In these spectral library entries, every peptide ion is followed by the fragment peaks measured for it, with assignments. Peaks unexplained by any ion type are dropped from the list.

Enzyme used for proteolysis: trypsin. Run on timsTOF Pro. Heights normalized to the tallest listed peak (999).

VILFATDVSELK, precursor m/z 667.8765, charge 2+
x=1009.514 y=999 (y9); x=1122.601 y=945 (y10); x=862.451 y=925 (y8); x=791.409 y=467 (y7); x=476.271 y=251 (y4);
x=326.242 y=182 (b3); x=575.336 y=147 (y5); x=690.363 y=120 (y6); x=473.309 y=116 (b4); x=496.753 y=72 (y9-NH3++);
x=445.315 y=70 (a4); x=403.179 y=40 (TDVS internal)
Match probability: 0.99